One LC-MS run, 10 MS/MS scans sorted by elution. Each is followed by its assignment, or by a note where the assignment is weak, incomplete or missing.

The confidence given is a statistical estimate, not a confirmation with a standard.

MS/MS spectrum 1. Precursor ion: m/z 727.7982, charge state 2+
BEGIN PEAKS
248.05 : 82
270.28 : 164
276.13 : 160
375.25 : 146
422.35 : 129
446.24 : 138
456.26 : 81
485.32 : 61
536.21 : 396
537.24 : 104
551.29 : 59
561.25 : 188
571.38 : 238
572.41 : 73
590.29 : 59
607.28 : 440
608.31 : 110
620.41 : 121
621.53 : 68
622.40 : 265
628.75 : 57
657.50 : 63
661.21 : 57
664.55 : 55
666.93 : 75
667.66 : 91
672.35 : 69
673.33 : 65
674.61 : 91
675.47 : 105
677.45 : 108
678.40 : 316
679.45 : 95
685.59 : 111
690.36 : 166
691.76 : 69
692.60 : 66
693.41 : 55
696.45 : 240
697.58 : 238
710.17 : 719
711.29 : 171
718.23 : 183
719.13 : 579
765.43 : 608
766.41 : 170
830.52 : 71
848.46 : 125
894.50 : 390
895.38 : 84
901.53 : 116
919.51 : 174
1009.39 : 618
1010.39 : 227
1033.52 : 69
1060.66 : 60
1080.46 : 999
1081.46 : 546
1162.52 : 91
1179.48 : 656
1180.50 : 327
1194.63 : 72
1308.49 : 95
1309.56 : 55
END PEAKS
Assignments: 248.05: a2, 276.13: b2, 375.25: b3, 422.35: y3, 446.24: b4, 536.21: y4, 537.24: y4 13C, 561.25: b5, 607.28: y5, 608.31: y5 13C, 661.21: y6-NH3, 672.35: b6-H2O, 677.45: y12++, 678.40: y6, 679.45: y6 13C, 690.36: b6, 719.13: precursor-H2O++, 765.43: y7, 766.41: y7 13C, 848.46: b8, 894.50: y8, 895.38: y8 13C, 919.51: b9, 1009.39: y9, 1010.39: y9 13C, 1033.52: b10, 1080.46: y10, 1081.46: y10 13C, 1162.52: y11-NH3, 1179.48: y11, 1180.50: y11 13C, 1308.49: b12, 1309.56: b12 13C
Call: TC(pam)VADESAANC(cam)DK
Chance of being right: 90%
Elemental formula: C55H91N17O25S2; Matched intensity: 68%

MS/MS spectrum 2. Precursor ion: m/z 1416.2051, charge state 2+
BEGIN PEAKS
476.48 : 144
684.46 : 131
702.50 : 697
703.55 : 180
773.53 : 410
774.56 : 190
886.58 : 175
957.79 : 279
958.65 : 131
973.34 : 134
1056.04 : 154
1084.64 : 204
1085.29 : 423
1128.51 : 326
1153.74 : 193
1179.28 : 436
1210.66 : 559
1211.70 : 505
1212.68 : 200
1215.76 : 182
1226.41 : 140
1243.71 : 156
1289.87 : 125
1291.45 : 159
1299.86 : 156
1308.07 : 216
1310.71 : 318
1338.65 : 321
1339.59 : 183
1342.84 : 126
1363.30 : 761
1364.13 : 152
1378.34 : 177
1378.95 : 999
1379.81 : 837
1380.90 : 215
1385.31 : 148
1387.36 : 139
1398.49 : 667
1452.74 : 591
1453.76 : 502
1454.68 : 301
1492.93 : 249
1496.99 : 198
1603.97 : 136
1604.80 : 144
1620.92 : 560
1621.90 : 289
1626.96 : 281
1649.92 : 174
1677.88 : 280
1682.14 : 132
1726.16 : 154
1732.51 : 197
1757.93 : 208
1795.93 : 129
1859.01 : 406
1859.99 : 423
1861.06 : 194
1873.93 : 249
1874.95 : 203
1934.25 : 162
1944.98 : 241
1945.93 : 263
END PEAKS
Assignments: 476.48: y4, 684.46: y6-H2O, 702.50: y6, 703.55: y6 13C, 773.53: y7, 774.56: y7 13C, 886.58: y8, 957.79: y9, 958.65: y9 13C, 1084.64: y21++, 1128.51: y22++, 1153.74: y11, 1210.66: b11, 1211.70: b11 13C, 1308.07: y25++, 1310.71: a12, 1338.65: b12, 1339.59: b12 13C, 1342.84: b26++, 1378.95: y14, 1379.81: y14 13C, 1452.74: b13, 1453.76: b13 13C, 1492.93: y15, 1603.97: y16-NH3, 1604.80: y16-NH3 13C, 1620.92: y16, 1621.90: y16 13C, 1649.92: a16, 1677.88: b16, 1757.93: y17 or b17-NH3, 1859.01: y18, 1859.99: y18 13C, 1873.93: b18, 1874.95: b18 13C, 1944.98: b19, 1945.93: b19 13C
Call: SEEETSPLVTHQNPAGPVAIAPELESK as its M+1 isotope
Chance of being right: 45%
Not ruled out: SEEETSPLVTHQ(deam)NPAGPVAIAPELESK, 35%; SEEETSPLVTHQN(deam)PAGPVAIAPELESK, 20%

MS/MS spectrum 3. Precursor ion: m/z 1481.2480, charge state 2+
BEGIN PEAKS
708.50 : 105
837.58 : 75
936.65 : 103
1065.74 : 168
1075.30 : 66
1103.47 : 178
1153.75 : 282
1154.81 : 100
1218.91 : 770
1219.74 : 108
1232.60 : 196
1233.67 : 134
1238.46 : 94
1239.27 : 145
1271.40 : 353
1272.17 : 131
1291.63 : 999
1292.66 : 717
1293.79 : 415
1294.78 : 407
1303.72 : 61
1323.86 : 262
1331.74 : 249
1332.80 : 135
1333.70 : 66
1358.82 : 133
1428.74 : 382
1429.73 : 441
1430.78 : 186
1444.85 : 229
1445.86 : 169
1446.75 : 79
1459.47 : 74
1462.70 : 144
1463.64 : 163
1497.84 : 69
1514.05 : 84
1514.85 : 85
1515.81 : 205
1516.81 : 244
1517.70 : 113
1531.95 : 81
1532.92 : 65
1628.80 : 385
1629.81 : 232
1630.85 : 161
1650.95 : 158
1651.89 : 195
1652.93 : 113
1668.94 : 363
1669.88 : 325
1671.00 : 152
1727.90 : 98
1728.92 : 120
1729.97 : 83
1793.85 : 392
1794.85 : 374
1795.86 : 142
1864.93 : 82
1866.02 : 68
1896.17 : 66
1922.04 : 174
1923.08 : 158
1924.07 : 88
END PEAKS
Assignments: 708.50: y6, 837.58: y7, 936.65: y8, 1065.74: y19-H2O++ or y9, 1153.75: y21++, 1232.60: b12, 1233.67: b12 13C, 1291.63: y11, 1292.66: y11 13C, 1303.72: a13, 1331.74: b13, 1332.80: b13 13C, 1428.74: y12, 1444.85: b14, 1445.86: b14 13C, 1497.84: y13-H2O, 1514.85: b15-NH3, 1515.81: y13, 1531.95: b15, 1532.92: b15 13C, 1628.80: y14, 1629.81: y14 13C, 1650.95: b16-H2O, 1651.89: b16-NH3, 1652.93: b16-NH3 13C, 1668.94: b16, 1669.88: b16 13C, 1727.90: y15, 1728.92: y15 13C, 1864.93: y16, 1866.02: y16 13C, 1922.04: y17, 1923.08: y17 13C
Call: LLEQGITGPEGHVLSHPEEVEAEAVYR as its M+2 isotope
Chance of being right: 98%
Elemental formula: C130H203N35O44; Matched intensity: 53%

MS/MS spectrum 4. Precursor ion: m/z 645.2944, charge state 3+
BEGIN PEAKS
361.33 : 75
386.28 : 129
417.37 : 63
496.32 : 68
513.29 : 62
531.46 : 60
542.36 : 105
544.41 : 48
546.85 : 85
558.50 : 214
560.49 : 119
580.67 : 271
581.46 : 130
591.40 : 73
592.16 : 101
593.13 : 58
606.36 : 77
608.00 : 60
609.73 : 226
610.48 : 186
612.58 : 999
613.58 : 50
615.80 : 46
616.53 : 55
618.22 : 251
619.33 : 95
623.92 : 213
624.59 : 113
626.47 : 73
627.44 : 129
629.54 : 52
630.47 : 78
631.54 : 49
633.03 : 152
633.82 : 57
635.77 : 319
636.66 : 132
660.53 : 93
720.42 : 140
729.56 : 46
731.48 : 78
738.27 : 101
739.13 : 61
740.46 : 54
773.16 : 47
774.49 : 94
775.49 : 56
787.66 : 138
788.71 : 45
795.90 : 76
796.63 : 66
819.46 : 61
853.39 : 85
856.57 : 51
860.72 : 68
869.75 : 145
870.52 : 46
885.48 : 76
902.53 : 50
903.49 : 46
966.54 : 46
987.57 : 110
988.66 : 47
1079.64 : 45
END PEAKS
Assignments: 361.33: y2, 542.36: b5-H2O, 558.50: b10++, 560.49: b5, 608.00: b11++, 612.58: y15+++, 720.42: y5, 738.27: y12++, 774.49: b7, 775.49: b7 13C, 787.66: b14++, 819.46: y6, 869.75: y14++
Call: VPM(ox)N(deam)TVDFGHVTEEWR
Chance of being right: 95%
Elemental formula: C85H124N22O28S; Matched intensity: 33%

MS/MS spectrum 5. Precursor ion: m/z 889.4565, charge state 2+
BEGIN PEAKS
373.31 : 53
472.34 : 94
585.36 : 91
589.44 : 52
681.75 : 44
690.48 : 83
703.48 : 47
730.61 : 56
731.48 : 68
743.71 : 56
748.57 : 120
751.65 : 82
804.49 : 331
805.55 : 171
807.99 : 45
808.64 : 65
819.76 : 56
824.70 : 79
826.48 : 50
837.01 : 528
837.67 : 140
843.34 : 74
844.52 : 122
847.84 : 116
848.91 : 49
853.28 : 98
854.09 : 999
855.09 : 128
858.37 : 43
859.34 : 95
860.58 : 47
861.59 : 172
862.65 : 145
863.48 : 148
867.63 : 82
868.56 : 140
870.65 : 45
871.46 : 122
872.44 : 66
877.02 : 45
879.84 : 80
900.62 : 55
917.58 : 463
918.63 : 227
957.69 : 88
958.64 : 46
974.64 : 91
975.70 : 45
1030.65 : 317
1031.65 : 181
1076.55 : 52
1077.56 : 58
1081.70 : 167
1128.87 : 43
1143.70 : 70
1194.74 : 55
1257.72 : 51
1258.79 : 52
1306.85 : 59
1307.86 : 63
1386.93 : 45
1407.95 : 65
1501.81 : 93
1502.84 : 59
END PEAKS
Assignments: 589.44: y5, 690.48: y6, 731.48: b6-NH3, 748.57: b6, 751.65: y13++, 804.49: y7, 805.55: y7 13C, 807.99: y14++, 844.52: b7-NH3, 861.59: b7, 900.62: y8-NH3, 917.58: y8, 918.63: y8 13C, 957.69: b8-NH3, 958.64: b8-NH3 13C, 974.64: b8, 975.70: b8 13C, 1030.65: y9, 1031.65: y9 13C, 1143.70: y10, 1257.72: y11, 1386.93: y12, 1501.81: y13, 1502.84: y13 13C
Call: YIN(deam)ENLIINTDELGR
Chance of being right: 70%
Not ruled out: YINEN(deam)LIINTDELGR, 25%

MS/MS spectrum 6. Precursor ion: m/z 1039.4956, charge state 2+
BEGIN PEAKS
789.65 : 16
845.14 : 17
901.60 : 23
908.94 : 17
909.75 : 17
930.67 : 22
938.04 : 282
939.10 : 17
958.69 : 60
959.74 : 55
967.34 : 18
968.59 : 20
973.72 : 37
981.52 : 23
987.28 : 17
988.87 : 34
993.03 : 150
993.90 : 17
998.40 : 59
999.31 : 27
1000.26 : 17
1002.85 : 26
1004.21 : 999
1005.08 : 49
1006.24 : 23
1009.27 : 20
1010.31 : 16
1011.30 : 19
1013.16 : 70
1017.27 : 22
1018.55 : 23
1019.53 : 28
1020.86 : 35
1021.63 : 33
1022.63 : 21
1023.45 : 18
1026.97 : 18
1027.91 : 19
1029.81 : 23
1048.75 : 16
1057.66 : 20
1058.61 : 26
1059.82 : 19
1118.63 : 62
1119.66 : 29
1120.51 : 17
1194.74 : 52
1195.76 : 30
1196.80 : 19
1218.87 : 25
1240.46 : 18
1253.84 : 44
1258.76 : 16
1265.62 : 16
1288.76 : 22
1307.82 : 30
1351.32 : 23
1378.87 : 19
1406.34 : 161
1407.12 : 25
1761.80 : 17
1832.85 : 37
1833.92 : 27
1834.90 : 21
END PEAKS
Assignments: 901.60: y7, 958.69: y8, 1019.53: b8, 1057.66: y9, 1118.63: b9, 1119.66: b9 13C, 1194.74: y10, 1195.76: y10 13C, 1288.76: b11, 1307.82: y11, 1832.85: b15, 1833.92: b15 13C
Call: VC(cam)C(cam)DYALHVGITWWAPK as its M+2 isotope
Chance of being right: 90%
Elemental formula: C96H138N24O24S2; Matched intensity: 13%

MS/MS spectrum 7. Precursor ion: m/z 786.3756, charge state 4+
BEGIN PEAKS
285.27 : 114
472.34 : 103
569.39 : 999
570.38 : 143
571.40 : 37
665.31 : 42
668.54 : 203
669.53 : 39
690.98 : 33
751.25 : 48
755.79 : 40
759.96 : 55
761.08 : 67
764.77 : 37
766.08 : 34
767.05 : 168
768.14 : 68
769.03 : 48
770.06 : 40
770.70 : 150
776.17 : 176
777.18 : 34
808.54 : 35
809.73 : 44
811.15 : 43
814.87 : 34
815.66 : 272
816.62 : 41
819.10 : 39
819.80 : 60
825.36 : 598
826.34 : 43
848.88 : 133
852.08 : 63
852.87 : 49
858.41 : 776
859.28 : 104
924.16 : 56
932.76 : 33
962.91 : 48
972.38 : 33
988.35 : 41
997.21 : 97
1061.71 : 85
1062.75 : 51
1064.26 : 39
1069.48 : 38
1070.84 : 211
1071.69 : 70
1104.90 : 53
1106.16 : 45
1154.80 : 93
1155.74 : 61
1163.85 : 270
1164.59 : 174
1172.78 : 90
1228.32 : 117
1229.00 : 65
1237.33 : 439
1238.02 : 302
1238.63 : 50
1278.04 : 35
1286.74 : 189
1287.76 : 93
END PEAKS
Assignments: 285.27: y5++, 472.34: y4, 569.39: y5, 570.38: y5 13C, 668.54: y6, 669.53: y6 13C, 759.96: b13++, 776.17: b19+++, 815.66: y7, 816.62: y7 13C, 825.36: b20+++, 858.41: b21+++ or b15-H2O++, 997.21: b17++, 1061.71: b18-H2O++, 1070.84: b18++, 1154.80: b19-H2O++, 1163.85: b19++, 1228.32: b20-H2O++, 1237.33: b20++, 1286.74: b21++
Call: EGYEMVFDGKPQHTNVC(cam)FWFVPPSLR as its M+2 isotope
Chance of being right: 55%
Not ruled out: EGYEMVFDGKPQHTN(deam)VC(cam)FWFVPPSLR as its M+1 isotope, 25%; EGYEMVFDGKPQ(deam)HTNVC(cam)FWFVPPSLR as its M+1 isotope, 10%

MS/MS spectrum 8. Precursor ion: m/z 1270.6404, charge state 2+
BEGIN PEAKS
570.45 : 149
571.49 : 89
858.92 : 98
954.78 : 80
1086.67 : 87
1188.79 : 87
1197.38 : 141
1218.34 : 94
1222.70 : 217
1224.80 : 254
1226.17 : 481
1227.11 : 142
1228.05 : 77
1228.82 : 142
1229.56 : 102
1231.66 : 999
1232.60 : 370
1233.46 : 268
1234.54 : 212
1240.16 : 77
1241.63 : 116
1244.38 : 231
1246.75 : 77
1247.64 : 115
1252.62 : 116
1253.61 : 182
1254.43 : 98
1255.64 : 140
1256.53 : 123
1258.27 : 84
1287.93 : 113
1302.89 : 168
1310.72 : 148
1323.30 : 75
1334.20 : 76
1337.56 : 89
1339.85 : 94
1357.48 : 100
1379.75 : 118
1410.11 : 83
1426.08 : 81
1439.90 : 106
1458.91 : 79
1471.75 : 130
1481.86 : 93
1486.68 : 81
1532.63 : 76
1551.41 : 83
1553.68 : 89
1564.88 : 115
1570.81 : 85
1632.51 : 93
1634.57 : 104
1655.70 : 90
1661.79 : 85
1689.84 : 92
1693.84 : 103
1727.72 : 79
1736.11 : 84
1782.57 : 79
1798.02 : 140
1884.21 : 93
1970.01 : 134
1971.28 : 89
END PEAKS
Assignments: 570.45: y5, 1229.56: b11, 1310.72: y12, 1471.75: b13, 1970.01: b18
Call: C(cam)LEVLQASDNVLENLDGVANLPR as its M+1 isotope
Chance of being right: 70%

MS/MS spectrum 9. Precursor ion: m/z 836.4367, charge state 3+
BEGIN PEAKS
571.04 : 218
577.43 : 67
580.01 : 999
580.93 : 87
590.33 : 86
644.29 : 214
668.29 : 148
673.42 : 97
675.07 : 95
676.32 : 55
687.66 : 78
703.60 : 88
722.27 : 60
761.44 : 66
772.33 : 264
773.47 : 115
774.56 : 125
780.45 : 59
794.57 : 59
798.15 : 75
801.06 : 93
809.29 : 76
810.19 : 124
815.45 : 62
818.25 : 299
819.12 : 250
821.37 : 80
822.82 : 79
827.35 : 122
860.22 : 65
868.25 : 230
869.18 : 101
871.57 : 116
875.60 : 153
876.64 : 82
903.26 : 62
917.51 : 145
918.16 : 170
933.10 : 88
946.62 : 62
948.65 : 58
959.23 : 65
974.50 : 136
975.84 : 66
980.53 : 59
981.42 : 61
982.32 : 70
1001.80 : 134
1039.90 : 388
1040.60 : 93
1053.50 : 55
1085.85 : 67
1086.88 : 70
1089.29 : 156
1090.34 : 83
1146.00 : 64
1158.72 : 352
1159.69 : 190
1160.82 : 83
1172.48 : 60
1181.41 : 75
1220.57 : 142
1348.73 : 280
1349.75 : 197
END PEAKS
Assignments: 580.01: y10++, 590.33: y5, 673.42: b6, 675.07: b12++, 703.60: y6, 772.33: b7, 773.47: b7 13C, 774.56: y7, 868.25: y15++, 871.57: b8, 875.60: y8, 876.64: y8 13C, 917.51: y16++, 959.23: b17++, 974.50: y17++, 1039.90: y18++, 1089.29: y19++, 1146.00: y20++, 1158.72: y10, 1159.69: y10 13C, 1220.57: b11, 1348.73: b12, 1349.75: b12 13C
Call: DTLVMLVVDM(ox)SKPWTALDSLQK as its M+1 isotope
Chance of being right: 99%
Elemental formula: C111H184N26O35S2; Matched intensity: 54%

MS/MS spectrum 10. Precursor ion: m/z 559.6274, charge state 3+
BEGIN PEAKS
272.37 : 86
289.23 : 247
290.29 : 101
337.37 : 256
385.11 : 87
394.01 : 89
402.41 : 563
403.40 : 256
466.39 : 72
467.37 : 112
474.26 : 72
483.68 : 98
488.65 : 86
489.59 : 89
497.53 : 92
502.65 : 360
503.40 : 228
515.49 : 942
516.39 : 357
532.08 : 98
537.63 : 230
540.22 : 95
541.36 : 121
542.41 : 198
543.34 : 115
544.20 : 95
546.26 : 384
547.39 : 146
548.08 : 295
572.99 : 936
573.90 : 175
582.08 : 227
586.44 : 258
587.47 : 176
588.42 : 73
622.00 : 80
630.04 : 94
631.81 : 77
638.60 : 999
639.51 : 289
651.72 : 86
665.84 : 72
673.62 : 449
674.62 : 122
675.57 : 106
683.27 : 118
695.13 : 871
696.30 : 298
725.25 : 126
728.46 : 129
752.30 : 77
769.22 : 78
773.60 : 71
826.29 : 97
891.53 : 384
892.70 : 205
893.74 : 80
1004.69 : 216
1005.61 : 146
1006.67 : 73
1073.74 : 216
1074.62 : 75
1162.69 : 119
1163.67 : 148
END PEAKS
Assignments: 272.37: y2-NH3, 289.23: y2, 337.37: y6++, 394.01: y7++, 402.41: y3, 497.53: y4-H2O, 502.65: b8++, 515.49: y4, 516.39: y4 13C, 537.63: b9-H2O++, 546.26: b9++, 572.99: b10-H2O++, 582.08: b10++, 586.44: y5, 638.60: b11++, 673.62: y6, 674.62: y6 13C, 695.13: b12++, 728.46: b6, 752.30: b13++, 773.60: y13-H2O++, 891.53: b7, 892.70: b7 13C, 1004.69: b8, 1005.61: b8 13C, 1162.69: b10
Call: LPC(pam)VEDYLSAILNR
Chance of being right: 70%

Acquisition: Source organism: Mus musculus. Sample details: run type: fraction series; material: brain; extract: whole proteome, in-gel tryptic digest; fraction: 7. enzyme=trypsin. MS instrument: LTQ Orbitrap | fragmentation: CID. Fragment masses are of low resolution, good to about 0.5 m/z.